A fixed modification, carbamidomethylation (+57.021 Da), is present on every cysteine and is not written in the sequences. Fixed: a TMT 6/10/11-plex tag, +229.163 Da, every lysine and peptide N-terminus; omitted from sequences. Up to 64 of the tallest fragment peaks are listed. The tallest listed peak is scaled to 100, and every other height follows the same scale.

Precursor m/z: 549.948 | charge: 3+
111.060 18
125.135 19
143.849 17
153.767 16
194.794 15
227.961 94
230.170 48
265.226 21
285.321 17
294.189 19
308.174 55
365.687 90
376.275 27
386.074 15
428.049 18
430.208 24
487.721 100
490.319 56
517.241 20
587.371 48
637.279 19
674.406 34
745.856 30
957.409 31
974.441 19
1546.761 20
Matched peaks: 230.17 -> whole tag | 294.19 -> y3^2 | 308.17 -> b3^2 | 365.69 -> b4^2 | 376.28 -> y1 | 430.21 -> b5^2 | 487.72 -> b6^2 | 490.32 -> y2 | 587.37 -> y3 | 674.41 -> y4 | 957.41 -> b6-17 | 974.44 -> b6
Sequences that fit:
* RNDDEDSPNK: 99%
Modified residues: only the fixed ones | Elemental formula: C61[13C]8H112N18[15N]2O26 | Intensity explained: 62% | Bonds covered: 7 of 9 | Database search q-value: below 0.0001 | Protein match: Large ribosomal subunit protein eL31 (RpL31, Q9V597) | Protein positions: 89-98 | Protein's organism: Drosophila melanogaster | Neutral mass: 1646.822 Da | Residues whose order the peaks leave open: R1-D3

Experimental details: The sample derives from Drosophila melanogaster. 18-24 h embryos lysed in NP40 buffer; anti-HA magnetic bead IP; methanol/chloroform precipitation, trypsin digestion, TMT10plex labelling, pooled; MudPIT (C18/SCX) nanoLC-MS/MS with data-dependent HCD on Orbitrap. Sample details: material: embryos; time: 18-24 h after egg laying; extract: anti-HA immunoprecipitation; mixed conditions: BRWD3-HA IP and Oregon-R control IP, 3 replicates each. The sample was digested using trypsin. The peptide ions were fragmented by HCD; the mass spectrometer was Orbitrap Fusion.